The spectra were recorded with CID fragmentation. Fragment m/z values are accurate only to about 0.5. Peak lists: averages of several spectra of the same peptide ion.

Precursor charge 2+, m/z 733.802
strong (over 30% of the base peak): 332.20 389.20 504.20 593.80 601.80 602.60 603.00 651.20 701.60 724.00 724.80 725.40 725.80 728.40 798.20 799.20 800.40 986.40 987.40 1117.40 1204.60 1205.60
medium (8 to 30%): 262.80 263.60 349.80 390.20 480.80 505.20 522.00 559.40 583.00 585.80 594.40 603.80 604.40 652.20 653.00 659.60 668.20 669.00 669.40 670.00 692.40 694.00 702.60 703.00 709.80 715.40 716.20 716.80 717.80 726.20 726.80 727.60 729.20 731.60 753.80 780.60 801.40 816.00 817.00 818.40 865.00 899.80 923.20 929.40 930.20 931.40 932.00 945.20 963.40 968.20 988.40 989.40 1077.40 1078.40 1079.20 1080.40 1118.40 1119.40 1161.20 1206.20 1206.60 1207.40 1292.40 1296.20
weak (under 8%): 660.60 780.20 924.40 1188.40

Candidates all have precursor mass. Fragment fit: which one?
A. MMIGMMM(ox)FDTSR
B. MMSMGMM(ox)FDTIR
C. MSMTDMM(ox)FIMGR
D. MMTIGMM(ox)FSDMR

Option B. The b and y ion matches total 7 for A, 19 for B, 5 for C and 6 for D.

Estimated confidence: 98%
Annotated peaks:
  389.20 y3
  504.20 y4
  651.20 y5
  929.40 y7
  986.40 y8
  1117.40 y9
  559.40 y9++
  1204.60 y10
  602.60 y10++
  668.20 y11++
  963.40 b8
  1078.40 b9
  1292.40 b11
  780.20 y6-H2O
  945.20 b8-H2O
  798.20 y6 or b7-H2O
  724.80 p-H2O++
  390.20 y3 isotope
  987.40 y8 isotope
  1118.40 y9 isotope
  1205.60 y10 isotope